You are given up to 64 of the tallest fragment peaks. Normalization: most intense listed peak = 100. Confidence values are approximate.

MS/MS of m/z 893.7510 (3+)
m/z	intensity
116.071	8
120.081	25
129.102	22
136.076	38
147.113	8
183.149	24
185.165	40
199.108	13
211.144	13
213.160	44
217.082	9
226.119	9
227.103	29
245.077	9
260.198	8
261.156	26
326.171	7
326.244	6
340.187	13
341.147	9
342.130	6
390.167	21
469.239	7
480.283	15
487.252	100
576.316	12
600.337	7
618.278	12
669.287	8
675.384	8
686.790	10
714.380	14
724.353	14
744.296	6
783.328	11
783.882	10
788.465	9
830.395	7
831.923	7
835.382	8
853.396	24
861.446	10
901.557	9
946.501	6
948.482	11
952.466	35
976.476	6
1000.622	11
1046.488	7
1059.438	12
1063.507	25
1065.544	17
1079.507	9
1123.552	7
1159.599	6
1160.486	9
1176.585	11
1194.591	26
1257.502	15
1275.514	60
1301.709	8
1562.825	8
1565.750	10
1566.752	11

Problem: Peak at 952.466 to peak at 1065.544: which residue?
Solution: With a residue mass of 113.084, leucine or isoleucine (L/I) matches the gap of 113.078.

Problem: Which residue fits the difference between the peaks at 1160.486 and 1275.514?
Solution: Gap 115.028: aspartate (D), residue mass 115.027.

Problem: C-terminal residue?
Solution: Lysine, i.e. K.

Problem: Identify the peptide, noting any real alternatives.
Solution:
* N(deam)ESSLHNFETDPIEIVEEDGYLK | 0.98

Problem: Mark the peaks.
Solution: {"b11": 1275.51, "immonium Y": 136.08, "y8": 952.47, "y10": 1194.59, "immonium F": 120.08, "y7": 853.40, "y1-H2O": 129.10, "y9": 1065.54, "y4": 480.28, "b11-H2O": 1257.50, "y6": 724.35, "internal-PIE": 340.19, "b9": 1059.44, "y10-H2O": 1176.59, "b7": 783.33, "b12 2+": 686.79, "b2": 245.08, "a2": 217.08, "b10": 1160.49, "b6": 669.29, "y7-H2O": 835.38, "y1": 147.11, "y2": 260.20, "internal-DPI": 326.17}

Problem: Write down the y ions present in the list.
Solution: y1, y2, y4, y6, y7, y8, y9 and y10.

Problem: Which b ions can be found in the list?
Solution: b2, b6, b7, b9, b10, b11 and b12.

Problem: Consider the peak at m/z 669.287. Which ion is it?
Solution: At m/z 669.287 the ion is b6, which denotes the first 6 residues (NESSLH), charge 1+.

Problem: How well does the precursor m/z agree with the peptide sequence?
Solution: Calculated m/z 893.7485 implies an error of +2.8 ppm.